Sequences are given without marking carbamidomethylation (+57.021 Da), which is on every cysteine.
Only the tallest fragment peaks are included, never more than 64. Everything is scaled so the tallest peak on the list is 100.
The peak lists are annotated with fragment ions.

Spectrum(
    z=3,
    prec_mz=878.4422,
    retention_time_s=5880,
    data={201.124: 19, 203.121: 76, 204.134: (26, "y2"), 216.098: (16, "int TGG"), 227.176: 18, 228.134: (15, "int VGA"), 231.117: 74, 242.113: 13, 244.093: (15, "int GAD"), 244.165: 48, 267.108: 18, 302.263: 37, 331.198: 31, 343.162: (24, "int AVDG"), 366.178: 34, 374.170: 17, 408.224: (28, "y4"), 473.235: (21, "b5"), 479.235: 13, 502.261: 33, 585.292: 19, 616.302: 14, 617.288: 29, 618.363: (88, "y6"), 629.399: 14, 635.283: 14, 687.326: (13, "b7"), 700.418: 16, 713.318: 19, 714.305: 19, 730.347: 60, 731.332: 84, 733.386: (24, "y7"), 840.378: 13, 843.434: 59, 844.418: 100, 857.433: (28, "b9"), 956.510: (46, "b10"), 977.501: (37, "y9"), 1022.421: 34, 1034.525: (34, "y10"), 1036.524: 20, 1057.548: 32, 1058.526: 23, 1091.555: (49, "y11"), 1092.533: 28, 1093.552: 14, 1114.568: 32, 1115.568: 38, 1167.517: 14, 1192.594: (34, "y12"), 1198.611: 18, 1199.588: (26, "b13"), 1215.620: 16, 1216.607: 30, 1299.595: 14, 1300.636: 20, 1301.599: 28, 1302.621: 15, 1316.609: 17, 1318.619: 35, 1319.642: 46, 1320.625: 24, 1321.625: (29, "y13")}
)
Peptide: VSTNAVDGLVGADIETGGPFDPLGFGK (prob. 0.99)
Monoisotopic mass: 2632.3021 Da | Error: +1.0 ppm | Bonds covered: 14 of 26 | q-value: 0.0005 | Protein: Light harvesting complex protein (LHCP5, D8LDI3) | Residues: 56-82 | Protein's organism: Ectocarpus siliculosus | Residues whose order the peaks leave open: V1-A5, V6-D7, G8-L9, G11-D13, P19-F20, P22-L23, G24-F25, G26-K27

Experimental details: This one is from Ectocarpus siliculosus. Recorded for this sample: strain: Ec32; material: histones from isolated nuclei; extract: acid-extracted histones, SDS-PAGE gel band, protease digest. Digestion protease: trypsin. Mass spectrometer Q Exactive HF-X, fragmentation HCD.